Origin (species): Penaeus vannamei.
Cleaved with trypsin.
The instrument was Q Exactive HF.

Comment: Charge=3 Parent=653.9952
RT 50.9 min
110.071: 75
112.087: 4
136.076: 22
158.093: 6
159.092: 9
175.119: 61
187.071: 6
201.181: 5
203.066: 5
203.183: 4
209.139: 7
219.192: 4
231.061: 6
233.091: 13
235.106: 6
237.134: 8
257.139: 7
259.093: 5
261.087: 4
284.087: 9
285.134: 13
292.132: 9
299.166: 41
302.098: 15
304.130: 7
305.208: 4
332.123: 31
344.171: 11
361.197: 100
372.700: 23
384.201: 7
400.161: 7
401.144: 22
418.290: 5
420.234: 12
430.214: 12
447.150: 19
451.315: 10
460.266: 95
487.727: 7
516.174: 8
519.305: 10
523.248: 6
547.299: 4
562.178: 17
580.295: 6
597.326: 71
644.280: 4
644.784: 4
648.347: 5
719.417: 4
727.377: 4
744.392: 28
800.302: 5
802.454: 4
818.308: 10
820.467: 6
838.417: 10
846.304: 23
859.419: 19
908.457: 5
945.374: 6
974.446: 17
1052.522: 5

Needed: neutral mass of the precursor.
1958.964 Da; that is (m/z − 1.00728) times 3.

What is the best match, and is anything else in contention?
(itraq8)-DVFGDVDYPTWVSR - very high

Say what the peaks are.
mz,ion
175.119,y1
547.299,y4
648.347,y5
908.457,y7
420.234,b1
519.305,b2
838.417,b5
1052.522,b7
158.093,y1-17
727.377,y6-18
112.087,immonium R-17
136.076,immonium Y
159.092,immonium W

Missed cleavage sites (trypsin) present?
None present.